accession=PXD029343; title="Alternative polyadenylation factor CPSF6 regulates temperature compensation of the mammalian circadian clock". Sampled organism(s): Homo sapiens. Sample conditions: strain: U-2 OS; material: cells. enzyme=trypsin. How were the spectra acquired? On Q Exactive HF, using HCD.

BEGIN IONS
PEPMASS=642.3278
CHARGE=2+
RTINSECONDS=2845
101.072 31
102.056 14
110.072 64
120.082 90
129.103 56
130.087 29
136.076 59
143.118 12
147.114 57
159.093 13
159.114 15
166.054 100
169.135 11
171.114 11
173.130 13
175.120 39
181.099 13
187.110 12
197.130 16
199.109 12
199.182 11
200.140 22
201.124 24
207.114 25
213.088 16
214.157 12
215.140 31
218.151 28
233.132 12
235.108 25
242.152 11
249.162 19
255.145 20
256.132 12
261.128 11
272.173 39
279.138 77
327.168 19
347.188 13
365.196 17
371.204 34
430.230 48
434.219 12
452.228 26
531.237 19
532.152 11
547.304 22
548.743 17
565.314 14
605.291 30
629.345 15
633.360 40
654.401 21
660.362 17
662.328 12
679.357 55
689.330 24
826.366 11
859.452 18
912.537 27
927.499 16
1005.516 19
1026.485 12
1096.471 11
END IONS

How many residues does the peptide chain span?
It contains 11 residues.

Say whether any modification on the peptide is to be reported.
Yes. Modification list: oxidation on M11.

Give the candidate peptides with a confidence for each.
NIHSINPTQLM[Oxidation], 99%

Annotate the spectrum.
Q immonium = 101.072, y1-CH4SO = 102.056, H immonium = 110.072, y1 = 166.054, a2 = 200.140, y2-CH4SO = 215.140, y2-H2O = 261.128, y2 = 279.138, internal-PTQ = 327.168, b3-H2O = 347.188, b3 = 365.196, b8-H2O 2+ = 430.230, b4-H2O = 434.219, b4 = 452.228, b5-H2O = 547.304, b5 = 565.314, y5 = 605.291, b6-NH3 = 662.328, b6 = 679.357, b8-H2O = 859.452, b9 = 1005.516

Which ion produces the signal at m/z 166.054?
The peak at m/z 166.054 is the ion y1, which here means the last residue (M), charge 1+.